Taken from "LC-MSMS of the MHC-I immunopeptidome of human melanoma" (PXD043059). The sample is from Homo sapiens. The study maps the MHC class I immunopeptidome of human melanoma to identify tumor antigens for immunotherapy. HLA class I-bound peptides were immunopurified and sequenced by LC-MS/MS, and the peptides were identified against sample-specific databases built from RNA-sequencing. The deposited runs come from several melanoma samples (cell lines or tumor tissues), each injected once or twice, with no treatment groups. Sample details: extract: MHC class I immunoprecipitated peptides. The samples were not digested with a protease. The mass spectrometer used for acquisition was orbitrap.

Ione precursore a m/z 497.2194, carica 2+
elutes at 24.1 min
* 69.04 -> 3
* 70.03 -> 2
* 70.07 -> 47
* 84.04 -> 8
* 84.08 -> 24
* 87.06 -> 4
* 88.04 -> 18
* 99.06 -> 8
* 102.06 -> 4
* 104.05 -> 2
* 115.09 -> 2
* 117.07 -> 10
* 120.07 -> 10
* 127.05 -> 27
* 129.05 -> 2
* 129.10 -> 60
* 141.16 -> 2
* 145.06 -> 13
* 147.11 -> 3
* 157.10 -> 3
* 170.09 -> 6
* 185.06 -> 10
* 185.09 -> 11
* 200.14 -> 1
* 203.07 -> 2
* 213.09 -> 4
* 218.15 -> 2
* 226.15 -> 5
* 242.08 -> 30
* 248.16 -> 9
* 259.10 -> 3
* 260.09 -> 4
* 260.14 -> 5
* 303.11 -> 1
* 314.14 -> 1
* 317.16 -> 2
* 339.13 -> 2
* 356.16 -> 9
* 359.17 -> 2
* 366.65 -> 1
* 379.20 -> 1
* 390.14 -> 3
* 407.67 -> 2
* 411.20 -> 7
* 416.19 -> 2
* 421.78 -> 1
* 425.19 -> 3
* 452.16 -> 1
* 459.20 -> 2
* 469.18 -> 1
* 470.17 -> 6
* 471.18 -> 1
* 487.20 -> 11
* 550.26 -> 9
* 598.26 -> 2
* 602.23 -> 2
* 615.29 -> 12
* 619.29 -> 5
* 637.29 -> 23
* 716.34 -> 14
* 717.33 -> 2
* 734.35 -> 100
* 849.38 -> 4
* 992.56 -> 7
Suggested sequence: GSDPSGNMKT, 0.99
PTMs: none
Molecular formula: C38H64N12O17S
Theoretical neutral mass: 992.4233 Da
Precursor error: +0.9 ppm
Share of listed intensity explained: 76%
Bond coverage: 7 of 9
Source protein: RNA-binding E3 ubiquitin-protein ligase MEX3C (MEX3C, Q5U5Q3)
Location: 523-532
Species: Homo sapiens
Observed mass: 992.424 Da
Residues the ladder does not order: G1-S2, G6-N7
What each peak is: y7 = 734.35, immonium P = 70.07, b3-H2O = 242.08, b2-H2O = 127.05, immonium K-NH3 = 84.08, y6 = 637.29, immonium D = 88.04, y7-H2O = 716.34, b2 = 145.06, int PSGNMK = 615.29, int PS = 185.09, int PSGNM = 487.20, y1 = 120.07, a2 = 117.07, int SD-H2O = 185.06, y5 = 550.26, int PSGN = 356.16, y2 = 248.16, int MK = 260.14, y6-H2O = 619.29, y1-H2O = 102.06, y8 = 849.38, b3 = 260.09, immonium N = 87.06, int DP = 213.09, int SGN = 259.10, int SGNM = 390.14, y8^2 = 425.19, int PS-CO = 157.10, b4-H2O = 339.13, int SD = 203.07, immonium M = 104.05, y7-NH3 = 717.33, y8-H2O^2 = 416.19, y7-NH3^2 = 359.17, y3 = 379.20, int GNM = 303.11